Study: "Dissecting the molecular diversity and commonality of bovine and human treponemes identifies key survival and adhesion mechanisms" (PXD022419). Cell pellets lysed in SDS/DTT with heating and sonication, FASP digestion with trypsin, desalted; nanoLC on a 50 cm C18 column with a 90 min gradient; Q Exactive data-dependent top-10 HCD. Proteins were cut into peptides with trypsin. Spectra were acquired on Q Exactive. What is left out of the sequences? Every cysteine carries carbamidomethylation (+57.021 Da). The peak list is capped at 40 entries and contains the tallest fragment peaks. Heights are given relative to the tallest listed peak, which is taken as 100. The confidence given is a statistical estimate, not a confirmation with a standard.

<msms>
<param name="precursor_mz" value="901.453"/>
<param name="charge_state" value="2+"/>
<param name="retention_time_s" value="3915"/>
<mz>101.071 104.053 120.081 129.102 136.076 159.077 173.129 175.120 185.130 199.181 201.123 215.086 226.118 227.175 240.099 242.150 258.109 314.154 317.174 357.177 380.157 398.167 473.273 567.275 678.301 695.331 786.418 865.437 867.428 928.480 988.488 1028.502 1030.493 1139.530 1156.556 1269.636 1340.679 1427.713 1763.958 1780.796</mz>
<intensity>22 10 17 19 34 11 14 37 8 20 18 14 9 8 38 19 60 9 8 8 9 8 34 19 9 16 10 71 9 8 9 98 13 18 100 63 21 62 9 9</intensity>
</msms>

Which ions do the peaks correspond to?
y1 +R 175.120
y5 567.275
y6 +Q 695.331
y8 +GL 865.437
y9 +Y 1028.502
y10 +Q 1156.556
y11 +L 1269.636
y12 +A 1340.679
y13 +S 1427.713
y6-17 678.301
y10-17 1139.530
b3-18 258.109
b4-18 357.177
SA internal 159.077
TV-28 internal 173.129
AL internal 185.130
TV internal 201.123
LQ internal 242.150
Imm-Q 101.071
Imm-M 104.053
Imm-F 120.081
Imm-Y 136.076

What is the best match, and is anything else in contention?
* SSTVSALQYGLQGMGFR, 0.99

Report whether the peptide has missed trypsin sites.
Count: 0.

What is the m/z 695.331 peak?
m/z 695.331 corresponds to y6, i.e. the last 6 residues (QGMGFR), charge 1+.

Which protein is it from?
UDP-N-acetylmuramoylalanine--D-glutamate ligase (murD, A0AAE6IUK7, Treponema phagedenis), residues 125 to 141.